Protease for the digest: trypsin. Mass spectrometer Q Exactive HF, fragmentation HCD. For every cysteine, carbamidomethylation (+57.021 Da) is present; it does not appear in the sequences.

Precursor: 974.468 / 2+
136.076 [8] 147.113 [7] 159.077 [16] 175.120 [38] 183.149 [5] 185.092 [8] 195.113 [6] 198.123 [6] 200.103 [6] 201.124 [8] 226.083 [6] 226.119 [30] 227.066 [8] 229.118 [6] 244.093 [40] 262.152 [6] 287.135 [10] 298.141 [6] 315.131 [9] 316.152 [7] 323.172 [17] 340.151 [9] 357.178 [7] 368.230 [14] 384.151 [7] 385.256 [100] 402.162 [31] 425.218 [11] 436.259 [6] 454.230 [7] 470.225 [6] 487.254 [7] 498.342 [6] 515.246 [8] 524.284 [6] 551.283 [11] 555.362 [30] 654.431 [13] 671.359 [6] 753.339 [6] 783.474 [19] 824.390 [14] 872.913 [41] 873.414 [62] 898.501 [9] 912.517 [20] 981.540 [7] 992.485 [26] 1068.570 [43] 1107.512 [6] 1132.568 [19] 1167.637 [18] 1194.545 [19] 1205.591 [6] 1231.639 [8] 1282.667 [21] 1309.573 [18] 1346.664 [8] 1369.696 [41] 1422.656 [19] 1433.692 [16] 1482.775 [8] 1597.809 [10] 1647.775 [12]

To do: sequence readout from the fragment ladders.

The neutral mass is 1946.921 Da for the 2+ precursor at m/z 974.468.

y ions read from the C-terminal end; the starting point is water plus a proton (19.018):
y1 175.120: +156.102 = R
y3 385.256: +210.136 = a gap that fits L/I + P (order open)
y4 498.342: +113.086 = L/I
y5 555.362: +57.020 = G
y6 654.431: +99.069 = V
y7 783.474: +129.043 = E
y8 898.501: +115.027 = D
y10 1132.568: +234.067 = a gap that fits M(+15.99) + S (order open)
y11 1231.639: +99.071 = V
y12 1346.664: +115.025 = D
y13 1433.692: +87.028 = S
Subtracting the last y ion from MH+: 514.24 = residues not identified by this step

b series, read from the N-terminus, starting from a proton (1.007):
b2 159.077: +158.070 = a gap that fits A + S, or G + T (order open)
b3 287.135: +128.058 = Q
b4 402.162: +115.027 = D
b5 515.246: +113.084 = L/I

So far the sequence reads <gap 158.070>QDLSDV<gap 234.067>DEVGL<gap 210.136>R, with masses in place of the unread parts. Mass does not tell L from I, so L stands for either.

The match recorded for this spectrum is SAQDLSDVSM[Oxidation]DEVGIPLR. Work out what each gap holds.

- SA: calculated 158.069, observed 158.070
- SM[Oxidation]: calculated 234.067, observed 234.067
- PL: calculated 210.137, observed 210.136
Peptide mass: 1946.926 Da (calculated).

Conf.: confident, 99%
Peak annotations: y1 (175.120) | y3 (385.256) | y4 (498.342) | y5 (555.362) | y6 (654.431) | y7 (783.474) | y8 (898.501) | y10 (1132.568) | y11 (1231.639) | y12 (1346.664) | y13 (1433.692) | b2 (159.077) | b3 (287.135) | b4 (402.162) | b5 (515.246) | y3-NH3 (368.230) | y9-CH4SO (981.540) | y10-CH4SO (1068.570) | y11-CH4SO (1167.637) | y12-CH4SO (1282.667) | y13-CH4SO (1369.696) | y14-CH4SO (1482.775) | y15-CH4SO (1597.809) | b4-H2O (384.151) | a5 (487.254) | internal DLS-H2O (298.141) | internal AQD (315.131) | internal DLS (316.152) | internal QDL (357.178)